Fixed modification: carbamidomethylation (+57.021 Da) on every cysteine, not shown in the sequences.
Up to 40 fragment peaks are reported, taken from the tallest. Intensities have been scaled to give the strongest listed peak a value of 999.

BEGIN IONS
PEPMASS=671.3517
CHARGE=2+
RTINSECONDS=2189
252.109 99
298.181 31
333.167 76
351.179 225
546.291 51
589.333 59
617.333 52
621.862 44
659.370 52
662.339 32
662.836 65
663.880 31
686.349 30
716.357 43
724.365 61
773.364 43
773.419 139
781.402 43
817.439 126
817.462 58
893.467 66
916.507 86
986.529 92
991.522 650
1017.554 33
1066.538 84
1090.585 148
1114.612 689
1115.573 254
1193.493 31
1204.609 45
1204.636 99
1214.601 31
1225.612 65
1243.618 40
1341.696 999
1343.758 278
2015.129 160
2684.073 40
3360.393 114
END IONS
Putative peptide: HNVPGLYGIDTR (confident, 99%)
Formula: C59H92N18O18
Calculated monoisotopic mass: 1340.6837 Da
Precursor error: +3.8 ppm
Share of listed intensity explained: 48%
Cleavages seen: 6 of 11
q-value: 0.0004
Precursor neutral mass: 1340.689 Da
Interpreted peaks:
724.37 → y6
991.52 → y9
1090.59 → y10
1204.64 → y11
252.11 → b2
351.18 → b3
781.40 → b7
1066.54 → b10
333.17 → b3-18
662.34 → p-18^2
662.84 → p-17^2
1341.70 → p
Likely interfering peptide: VQENVNLIEER (2+), giving y4 546.29, y5 659.37, y6 773.42, y8 986.53, y9 1115.57

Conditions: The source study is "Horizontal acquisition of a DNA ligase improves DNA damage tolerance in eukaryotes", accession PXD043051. Taxon: Adineta vaga. Experimental condition: material: whole animal soluble protein extract. Protease used: trypsin. Spectra from timsTOF Pro.